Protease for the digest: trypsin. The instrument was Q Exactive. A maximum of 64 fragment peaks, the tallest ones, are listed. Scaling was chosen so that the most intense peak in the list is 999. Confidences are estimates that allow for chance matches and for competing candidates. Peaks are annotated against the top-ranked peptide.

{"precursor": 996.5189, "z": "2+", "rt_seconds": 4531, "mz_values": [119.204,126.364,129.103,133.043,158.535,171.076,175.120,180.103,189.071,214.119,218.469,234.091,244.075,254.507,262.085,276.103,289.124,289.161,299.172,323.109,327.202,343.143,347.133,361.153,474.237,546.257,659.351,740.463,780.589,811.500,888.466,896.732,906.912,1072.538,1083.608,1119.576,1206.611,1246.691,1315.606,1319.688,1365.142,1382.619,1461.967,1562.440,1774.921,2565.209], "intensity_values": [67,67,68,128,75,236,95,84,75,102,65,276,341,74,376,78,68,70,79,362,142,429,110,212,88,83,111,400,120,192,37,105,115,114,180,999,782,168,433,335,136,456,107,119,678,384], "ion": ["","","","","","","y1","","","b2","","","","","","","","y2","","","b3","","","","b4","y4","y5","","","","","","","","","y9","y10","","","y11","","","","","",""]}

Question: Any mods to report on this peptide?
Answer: Yes. To report: oxidation on M4.

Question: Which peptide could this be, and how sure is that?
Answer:
1) VNLM(ox)QALSPTVYLQENR (prob. 99%)
Looks chimeric with: C(cam)TVFC(cam)DDVAM(ox)PSKDTYGSQAPLELLR (3+), giving b2 262.085, b3 361.153, y6 740.463, y7 811.500, y10 1083.608, y16 1774.921